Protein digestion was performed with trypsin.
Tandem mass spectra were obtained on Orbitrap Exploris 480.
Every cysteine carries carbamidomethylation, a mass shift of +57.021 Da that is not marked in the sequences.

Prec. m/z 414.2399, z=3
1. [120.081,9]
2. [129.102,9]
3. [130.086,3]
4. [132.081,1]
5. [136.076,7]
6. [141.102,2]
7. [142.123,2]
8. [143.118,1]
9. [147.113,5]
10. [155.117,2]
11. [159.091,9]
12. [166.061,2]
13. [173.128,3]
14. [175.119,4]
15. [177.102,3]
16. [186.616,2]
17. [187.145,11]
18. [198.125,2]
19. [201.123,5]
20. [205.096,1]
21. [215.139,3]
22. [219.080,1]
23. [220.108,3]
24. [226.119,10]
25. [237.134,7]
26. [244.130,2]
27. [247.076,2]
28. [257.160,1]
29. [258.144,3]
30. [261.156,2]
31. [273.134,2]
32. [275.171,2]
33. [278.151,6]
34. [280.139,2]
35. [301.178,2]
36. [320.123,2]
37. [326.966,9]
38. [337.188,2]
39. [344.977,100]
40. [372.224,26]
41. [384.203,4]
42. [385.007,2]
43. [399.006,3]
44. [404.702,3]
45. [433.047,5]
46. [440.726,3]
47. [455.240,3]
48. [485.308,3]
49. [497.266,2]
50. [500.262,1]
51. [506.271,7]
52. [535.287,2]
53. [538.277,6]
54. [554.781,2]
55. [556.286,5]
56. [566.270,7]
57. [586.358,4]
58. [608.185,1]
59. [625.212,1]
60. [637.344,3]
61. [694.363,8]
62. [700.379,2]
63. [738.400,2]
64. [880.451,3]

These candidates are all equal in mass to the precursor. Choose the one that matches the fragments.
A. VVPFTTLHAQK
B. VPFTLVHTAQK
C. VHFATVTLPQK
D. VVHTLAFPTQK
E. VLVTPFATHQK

VHFATVTLPQK, labeled C.

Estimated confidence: confident, 99%
Ions assigned: 147.11 is y1, 275.17 is y2, 372.22 is y3, 186.62 is y3++, 485.31 is y4, 586.36 is y5, 237.13 is b2, 384.20 is b3, 455.24 is b4, 556.29 is b5, 129.10 is y1-H2O, 130.09 is y1-NH3, 257.16 is y2-H2O, 258.14 is y2-NH3, 538.28 is b5-H2O, 637.34 is b6-H2O, 738.40 is b7-H2O, 120.08 is imm F